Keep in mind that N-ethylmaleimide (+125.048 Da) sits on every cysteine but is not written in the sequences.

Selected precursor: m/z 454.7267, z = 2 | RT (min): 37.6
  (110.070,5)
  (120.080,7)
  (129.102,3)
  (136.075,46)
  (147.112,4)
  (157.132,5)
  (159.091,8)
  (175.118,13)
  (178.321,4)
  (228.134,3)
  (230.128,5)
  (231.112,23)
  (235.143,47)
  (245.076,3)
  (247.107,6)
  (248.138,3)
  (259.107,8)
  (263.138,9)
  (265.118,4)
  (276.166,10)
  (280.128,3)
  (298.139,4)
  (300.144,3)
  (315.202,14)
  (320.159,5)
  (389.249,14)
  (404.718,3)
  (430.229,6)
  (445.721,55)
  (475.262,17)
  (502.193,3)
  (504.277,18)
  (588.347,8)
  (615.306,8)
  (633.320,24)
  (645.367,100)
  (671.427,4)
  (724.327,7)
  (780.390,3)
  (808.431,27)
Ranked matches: {"QFEDLTR": "99%"}
Modified residues: none | Intensity explained: 31% | Backbone bonds with an ion: 6 of 6 | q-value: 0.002
Peak labels: 445.72 (prec-H2O++); 633.32 (y5+); 504.28 (y4+); 389.25 (y3+); 175.12 (y1+); 276.17 (y2+); 259.11 (b2-NH3+); 615.31 (y5-H2O+); 120.08 (imm(F)); 780.39 (y6+); 248.14 (a2+); 502.19 (b4-H2O+)
Probably mixed in: VYGLSNVR (2+, m/z 454.25): 263.14 (b2+); 320.16 (b3+); 475.26 (y4+); 588.35 (y5+); 645.37 (y6+); 808.43 (y7+)

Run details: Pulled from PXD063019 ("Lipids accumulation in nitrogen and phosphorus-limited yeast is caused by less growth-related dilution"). The study covers Yarrowia lipolytica and Rhodotorula toruloides. Sample details: strain: IFO0880; material: cells; method: label-free data-dependent acquisition, Orbitrap Fusion Lumos. Proteins were digested with trypsin. Ion dissociation was performed by HCD.